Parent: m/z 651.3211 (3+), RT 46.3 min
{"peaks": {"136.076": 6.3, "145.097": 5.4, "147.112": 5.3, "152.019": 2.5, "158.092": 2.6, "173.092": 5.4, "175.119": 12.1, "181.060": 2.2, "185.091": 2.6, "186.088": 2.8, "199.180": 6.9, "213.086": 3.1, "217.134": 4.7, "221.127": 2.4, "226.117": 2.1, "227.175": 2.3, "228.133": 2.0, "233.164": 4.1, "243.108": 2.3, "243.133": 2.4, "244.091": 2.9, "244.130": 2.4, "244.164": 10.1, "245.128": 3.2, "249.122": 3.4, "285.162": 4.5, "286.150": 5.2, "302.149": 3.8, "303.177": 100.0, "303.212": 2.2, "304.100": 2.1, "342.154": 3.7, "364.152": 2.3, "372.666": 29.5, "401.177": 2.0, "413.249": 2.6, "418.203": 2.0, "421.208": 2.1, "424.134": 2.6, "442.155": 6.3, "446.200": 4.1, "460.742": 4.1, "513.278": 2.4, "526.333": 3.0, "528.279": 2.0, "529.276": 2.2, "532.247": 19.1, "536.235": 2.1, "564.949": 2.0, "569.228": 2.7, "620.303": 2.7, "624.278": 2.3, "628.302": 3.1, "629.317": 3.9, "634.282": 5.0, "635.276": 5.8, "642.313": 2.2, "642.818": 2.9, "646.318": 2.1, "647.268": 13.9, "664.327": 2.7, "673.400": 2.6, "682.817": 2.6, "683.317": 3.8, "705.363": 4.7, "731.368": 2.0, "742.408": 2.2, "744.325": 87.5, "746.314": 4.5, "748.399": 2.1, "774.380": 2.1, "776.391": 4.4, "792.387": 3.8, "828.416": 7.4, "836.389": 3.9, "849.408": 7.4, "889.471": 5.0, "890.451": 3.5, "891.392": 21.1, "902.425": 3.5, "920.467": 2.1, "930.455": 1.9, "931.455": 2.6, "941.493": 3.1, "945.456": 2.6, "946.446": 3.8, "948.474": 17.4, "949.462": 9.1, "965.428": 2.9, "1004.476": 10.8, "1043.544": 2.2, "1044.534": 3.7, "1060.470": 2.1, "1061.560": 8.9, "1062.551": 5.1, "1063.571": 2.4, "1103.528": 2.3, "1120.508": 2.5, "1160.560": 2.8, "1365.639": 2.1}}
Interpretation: ATFTDKQGVLFPDNDQR (prob. 0.99)
Mods: none; Monoisotopic mass: 1950.9436 Da; Precursor error: -1.1 ppm; Bonds covered: 14 of 16; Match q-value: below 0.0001; Measured neutral mass: 1950.941 Da
Annotated peaks:
303.177  y2
744.325  y6
372.666  y6²⁺
891.392  y7
532.247  y4
948.474  b9
647.268  y5
175.119  y1
1004.476  y8
1061.560  b10
849.408  b8
442.155  int. PDND
145.097  a2
173.092  b2
286.150  y2-NH3
217.134  int. FP-CO
446.200  y7²⁺
302.149  b3-H2O
792.387  b7
1044.534  b10-NH3
249.122  int. TF
245.128  int. FP
213.086  int. PD
244.091  int. DQ
1160.560  y10
186.088  int. QG
664.327  b6
413.249  int. KQGV
185.091  int. PD-CO
158.092  y1-NH3
931.455  b9-NH3
221.127  int. TF-CO
244.130  int. DK
364.152  y6-NH3²⁺
1043.544  b10-H2O
536.235  b5
421.208  b4
646.318  b6-H2O
774.380  b7-H2O
418.203  y3
401.177  y3-NH3

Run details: This sample is of Maribacter sp. MAR_2009_72 origin. Sample conditions: strain: MAR_2009_72 (DSM 29384); material: cells; medium: HaHa_100V with 0.3 g/L casamino acids; treatment: galactose; dose: 2 g/L; time: harvest at OD600 0.25. Digestion was done with trypsin. The mass spectrometer used was Q Exactive HF, with HCD as the fragmentation method.